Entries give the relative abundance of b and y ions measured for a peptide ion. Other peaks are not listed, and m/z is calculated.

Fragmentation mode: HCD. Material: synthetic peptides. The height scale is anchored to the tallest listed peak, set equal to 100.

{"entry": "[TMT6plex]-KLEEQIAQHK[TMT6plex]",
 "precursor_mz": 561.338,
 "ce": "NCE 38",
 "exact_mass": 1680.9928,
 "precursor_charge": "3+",
 "masses": [257.1710, 300.6996, 356.7188, 365.2209, 376.2757, 413.2608, 429.2502, 471.3492, 485.7922, 513.3347, 600.3918, 641.3932, 712.4304, 729.4344, 825.5144, 857.4930, 953.5730, 970.5771, 1041.6141, 1169.6727],
 "heights": [50, 7, 19, 19, 100, 9, 22, 55, 6, 85, 62, 30, 55, 38, 11, 63, 5, 10, 11, 6],
 "ann": ["y2^2", "b3^2", "y4^2", "b4^2", "y1", "y5^2", "b5^2", "b2", "b6^2", "y2", "b3", "y3", "y4", "b4", "y5", "b5", "y6", "b6", "b7", "b8"]}

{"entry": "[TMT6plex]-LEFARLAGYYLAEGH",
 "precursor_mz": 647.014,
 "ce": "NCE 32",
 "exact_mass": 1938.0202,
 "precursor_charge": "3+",
 "masses": [156.0768, 213.0982, 342.1408, 343.2543, 413.1779, 423.7554, 472.2969, 515.8160, 526.2620, 544.3267, 619.3653, 625.8584, 689.3253, 690.4024, 707.3900, 734.3726, 763.9321, 799.4506, 863.9719, 892.4827, 909.4101, 980.4472, 1093.5312, 1250.7095, 1413.7728],
 "heights": [100, 67, 17, 6, 12, 7, 8, 2, 5, 3, 3, 18, 3, 1, 38, 3, 52, 56, 72, 91, 3, 1, 2, 1, 2],
 "ann": ["y1", "y2", "y3", "b1", "y4", "b5^2", "b2", "b7^2", "y5", "b8^2", "b3", "b9^2", "y6", "b4", "b10^2", "y13^2", "b11^2", "b12^2", "b13^2", "b14^2", "y8", "y9", "y10", "b9", "b10"]}

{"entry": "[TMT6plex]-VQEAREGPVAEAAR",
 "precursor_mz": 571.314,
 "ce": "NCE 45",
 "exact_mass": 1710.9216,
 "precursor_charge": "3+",
 "masses": [175.1190, 246.1561, 317.1932, 329.2386, 357.2007, 407.2426, 446.2358, 457.2972, 471.7639, 500.2747, 517.2729, 528.2833, 548.8011, 563.8018, 586.3398, 598.3353, 616.3413, 628.3231, 633.8538, 657.3769, 692.3524, 698.3751, 713.3940, 733.8937, 770.4155, 899.4581],
 "heights": [100, 9, 43, 39, 4, 10, 13, 40, 3, 22, 38, 2, 6, 18, 44, 20, 17, 3, 17, 16, 4, 23, 20, 4, 38, 20],
 "ann": ["y1", "y2", "y3", "b1", "y7^2", "b5^2", "y4", "b2", "b6^2", "b7^2", "y5", "y10^2", "b8^2", "y11^2", "b3", "b9^2", "y6", "y12^2", "b10^2", "b4", "y13^2", "b11^2", "y7", "b12^2", "y8", "y9"]}

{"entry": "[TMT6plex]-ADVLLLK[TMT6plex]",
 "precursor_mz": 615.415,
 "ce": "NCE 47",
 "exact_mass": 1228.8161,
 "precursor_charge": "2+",
 "masses": [301.2073, 376.2757, 416.2343, 489.3598, 515.3027, 602.4438, 628.3867, 715.5280, 741.4708, 814.5963, 854.5549],
 "heights": [14, 29, 100, 19, 45, 11, 38, 4, 13, 3, 2],
 "ann": ["b1", "y1", "b2", "y2", "b3", "y3", "b4", "y4", "b5", "y5", "b6"]}

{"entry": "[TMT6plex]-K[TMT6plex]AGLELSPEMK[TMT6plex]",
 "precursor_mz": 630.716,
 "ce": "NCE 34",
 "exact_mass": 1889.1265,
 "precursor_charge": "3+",
 "masses": [294.2177, 329.7362, 358.2470, 367.2094, 376.2757, 410.7254, 414.7890, 479.3103, 507.3162, 535.8524, 579.3683, 587.4281, 627.8947, 636.3588, 658.4652, 692.4160, 715.4867, 733.4116, 757.9363, 820.4436, 828.5707, 933.5276, 957.6133, 1062.5703, 1070.6974, 1157.7294],
 "heights": [4, 4, 9, 36, 18, 8, 16, 100, 29, 65, 93, 4, 2, 17, 1, 12, 2, 68, 2, 24, 3, 8, 9, 2, 5, 6],
 "ann": ["b1^2", "b2^2", "b3^2", "y4^2", "y1", "y5^2", "b4^2", "b5^2", "y2", "b6^2", "b7^2", "b1", "b8^2", "y3", "b2", "b9^2", "b3", "y4", "b10^2", "y5", "b4", "y6", "b5", "y7", "b6", "b7"]}

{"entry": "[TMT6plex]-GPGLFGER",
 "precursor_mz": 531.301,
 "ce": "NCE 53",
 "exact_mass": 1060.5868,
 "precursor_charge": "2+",
 "masses": [175.1190, 287.1917, 304.1616, 361.1830, 384.2444, 441.2659, 508.2514, 554.3500, 621.3355, 678.3569, 701.4184, 775.4097],
 "heights": [100, 54, 5, 9, 6, 75, 5, 26, 2, 3, 2, 2],
 "ann": ["y1", "b1", "y2", "y3", "b2", "b3", "y4", "b4", "y5", "y6", "b5", "y7"]}

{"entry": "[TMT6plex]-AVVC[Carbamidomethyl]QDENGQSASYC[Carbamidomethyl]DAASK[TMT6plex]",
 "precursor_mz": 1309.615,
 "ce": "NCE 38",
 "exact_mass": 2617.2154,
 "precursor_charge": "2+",
 "masses": [301.2073, 376.2757, 400.2757, 463.3078, 499.3441, 534.3448, 605.3820, 659.3748, 720.4089, 787.4333, 880.4396, 902.4603, 1031.5029, 1043.5029, 1130.5349, 1145.5459, 1201.5720, 1202.5673, 1288.6041, 1330.6259],
 "heights": [73, 35, 100, 57, 55, 32, 70, 28, 18, 16, 17, 55, 16, 14, 23, 12, 7, 11, 15, 9],
 "ann": ["b1", "y1", "b2", "y2", "b3", "y3", "y4", "b4", "y5", "b5", "y6", "b6", "b7", "y7", "y8", "b8", "y9", "b9", "y10", "b10"]}

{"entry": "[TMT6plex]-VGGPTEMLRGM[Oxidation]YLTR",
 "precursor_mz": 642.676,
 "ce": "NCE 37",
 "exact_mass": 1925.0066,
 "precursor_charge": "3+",
 "masses": [175.1190, 276.1666, 329.2386, 386.2601, 389.2507, 443.2816, 552.3140, 578.8019, 585.8287, 614.3395, 641.3820, 687.8572, 756.3709, 769.3889, 770.4246, 799.3949, 825.9309, 876.4547, 901.4651, 1014.5491],
 "heights": [100, 9, 27, 11, 6, 33, 17, 9, 17, 7, 21, 11, 9, 12, 63, 7, 5, 6, 26, 6],
 "ann": ["y1", "y2", "b1", "b2", "y3", "b3", "y4", "y9^2", "b9^2", "b10^2", "b5", "b11^2", "y6", "b12^2", "b6", "y14^2", "b13^2", "b14^2", "b7", "b8"]}

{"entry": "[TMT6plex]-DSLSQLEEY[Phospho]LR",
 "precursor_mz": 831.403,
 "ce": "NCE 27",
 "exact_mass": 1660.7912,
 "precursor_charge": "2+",
 "masses": [175.1190, 345.1971, 432.2292, 531.2327, 545.3132, 632.3453, 660.2753, 760.4039, 873.4879, 902.4019, 1002.5305, 1117.4926, 1131.5731, 1317.6086, 1487.6868],
 "heights": [84, 100, 31, 29, 46, 21, 41, 36, 51, 27, 63, 48, 42, 31, 36],
 "ann": ["y1", "b1", "b2", "y3", "b3", "b4", "y4", "b5", "b6", "y6", "b7", "y8", "b8", "y10", "b10"]}

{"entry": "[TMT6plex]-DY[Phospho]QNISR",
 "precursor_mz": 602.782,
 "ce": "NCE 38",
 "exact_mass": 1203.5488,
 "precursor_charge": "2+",
 "masses": [175.1190, 262.1510, 345.1971, 375.2350, 489.2780, 588.2268, 617.3365, 716.2854, 830.3283, 860.3662, 943.4124],
 "heights": [100, 41, 43, 14, 12, 22, 7, 27, 88, 38, 23],
 "ann": ["y1", "y2", "b1", "y3", "y4", "b2", "y5", "b3", "b4", "y6", "b5"]}

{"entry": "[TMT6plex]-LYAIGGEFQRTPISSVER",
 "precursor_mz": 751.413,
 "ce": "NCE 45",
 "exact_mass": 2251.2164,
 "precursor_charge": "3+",
 "masses": [175.1190, 304.1616, 343.2543, 403.2299, 490.2620, 506.3176, 577.3547, 660.3569, 682.8798, 690.4388, 733.4037, 747.4603, 753.3890, 781.8997, 787.4308, 804.4817, 838.4418, 873.9603, 881.9881, 888.4785, 933.5243, 955.4919, 1080.5928, 1208.6512],
 "heights": [100, 11, 65, 6, 8, 60, 78, 5, 6, 26, 5, 16, 2, 3, 51, 24, 3, 2, 2, 18, 32, 4, 6, 5],
 "ann": ["y1", "y2", "b1", "y3", "y4", "b2", "b3", "y11^2", "b10^2", "b4", "b11^2", "b5", "y13^2", "y14^2", "y7", "b6", "y15^2", "y16^2", "b14^2", "y8", "b7", "y17^2", "b8", "b9"]}

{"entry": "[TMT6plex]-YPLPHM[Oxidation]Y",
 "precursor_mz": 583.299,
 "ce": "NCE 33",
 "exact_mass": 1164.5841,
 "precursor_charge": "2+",
 "masses": [329.1166, 393.2336, 419.2447, 466.1755, 490.2863, 492.7624, 563.2283, 603.3704, 700.4232, 773.3651, 837.4821],
 "heights": [25, 20, 81, 7, 5, 30, 17, 100, 7, 3, 16],
 "ann": ["y2", "b1", "b5^2", "y3", "b2", "b6^2", "y4", "b3", "b4", "y6", "b5"]}

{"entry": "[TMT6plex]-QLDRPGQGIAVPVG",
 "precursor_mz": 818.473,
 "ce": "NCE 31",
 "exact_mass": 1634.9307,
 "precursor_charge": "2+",
 "masses": [175.1077, 272.1605, 358.2288, 371.2289, 471.3128, 512.7905, 541.3012, 586.3398, 597.8433, 633.3618, 682.8960, 731.4224, 742.4409, 780.9566, 1050.6055, 1165.6324, 1194.6792, 1265.7163, 1278.7164, 1364.7848],
 "heights": [2, 49, 5, 3, 1, 1, 2, 10, 11, 64, 100, 9, 3, 17, 6, 1, 2, 6, 2, 22],
 "ann": ["y2", "y3", "b1", "y4", "b2", "b7^2", "b8^2", "b3", "b9^2", "b10^2", "b11^2", "b12^2", "b4", "b13^2", "y11", "y12", "b9", "b10", "y13", "b11"]}

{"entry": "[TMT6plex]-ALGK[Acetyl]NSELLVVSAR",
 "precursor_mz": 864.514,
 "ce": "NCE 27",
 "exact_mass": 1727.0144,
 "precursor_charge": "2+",
 "masses": [175.1190, 246.1561, 301.2073, 333.1881, 414.2914, 432.2565, 471.3128, 486.2716, 531.3250, 542.8137, 599.3557, 641.4184, 644.4090, 648.8899, 698.4241, 714.4145, 755.4613, 842.4933, 971.5359, 973.5677, 1087.6106, 1197.7041, 1296.7725, 1395.8409, 1427.8217],
 "heights": [39, 9, 100, 33, 86, 34, 23, 9, 22, 40, 41, 36, 42, 19, 6, 11, 20, 14, 15, 22, 22, 10, 18, 12, 19],
 "ann": ["y1", "y2", "b1", "y3", "b2", "y4", "b3", "b7^2", "y5", "b8^2", "b9^2", "b4", "y6", "b10^2", "b11^2", "y13^2", "b5", "b6", "b7", "y9", "y10", "b9", "b10", "b11", "y13"]}